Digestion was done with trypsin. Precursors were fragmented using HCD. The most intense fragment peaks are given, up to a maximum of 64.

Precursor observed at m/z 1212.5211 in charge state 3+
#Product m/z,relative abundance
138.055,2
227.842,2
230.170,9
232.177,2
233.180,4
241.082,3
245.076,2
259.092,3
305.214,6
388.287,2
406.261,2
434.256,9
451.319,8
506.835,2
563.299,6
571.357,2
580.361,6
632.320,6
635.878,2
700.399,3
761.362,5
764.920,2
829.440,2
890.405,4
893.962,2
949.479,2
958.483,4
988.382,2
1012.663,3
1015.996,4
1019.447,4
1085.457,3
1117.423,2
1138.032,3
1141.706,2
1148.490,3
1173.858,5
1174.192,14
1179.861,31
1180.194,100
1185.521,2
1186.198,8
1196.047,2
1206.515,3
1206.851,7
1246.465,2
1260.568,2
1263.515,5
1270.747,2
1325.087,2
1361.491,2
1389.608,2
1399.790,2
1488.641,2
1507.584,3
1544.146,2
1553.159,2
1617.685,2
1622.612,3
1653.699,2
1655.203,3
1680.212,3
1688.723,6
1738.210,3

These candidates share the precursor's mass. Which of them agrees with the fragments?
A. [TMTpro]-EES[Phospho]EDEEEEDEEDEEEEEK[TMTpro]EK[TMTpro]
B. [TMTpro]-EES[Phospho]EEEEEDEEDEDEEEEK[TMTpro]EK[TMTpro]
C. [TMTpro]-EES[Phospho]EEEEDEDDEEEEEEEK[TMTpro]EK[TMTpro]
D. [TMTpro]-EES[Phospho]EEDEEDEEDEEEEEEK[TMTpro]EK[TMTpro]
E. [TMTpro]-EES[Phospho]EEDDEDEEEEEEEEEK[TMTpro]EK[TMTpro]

Answer: C
Compare the matched b and y ions: 17 for A, 16 for B, 22 for C, 19 for D and 17 for E.

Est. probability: 0.99
What each peak is:
451.319  y_1
580.361  y_2
1012.663  y_3
506.835  y_3(2+)
1141.706  y_4
571.357  y_4(2+)
1270.747  y_5
635.878  y_5(2+)
1399.790  y_6
700.399  y_6(2+)
764.920  y_7(2+)
829.440  y_8(2+)
893.962  y_9(2+)
958.483  y_10(2+)
1015.996  y_11(2+)
1138.032  y_13(2+)
434.256  b_1
563.299  b_2
988.382  b_5
1117.423  b_6
1246.465  b_7
1361.491  b_8
949.479  y_10-H2O(2+)
632.320  b_3-H3PO4
761.362  b_4-H3PO4
890.405  b_5-H3PO4
1019.447  b_6-H3PO4
1148.490  b_7-H3PO4
1263.515  b_8-H3PO4
1507.584  b_10-H3PO4
1622.612  b_11-H3PO4
406.261  a_1
1179.861  precursor-H3PO4(3+)
1206.515  precursor-H2O(3+)
1206.851  precursor-NH3(3+)
241.082  int. EE-H2O
245.076  int. ED
259.092  int. EE
305.214  cleaved tag
1180.194  precursor-H3PO4(3+) 13C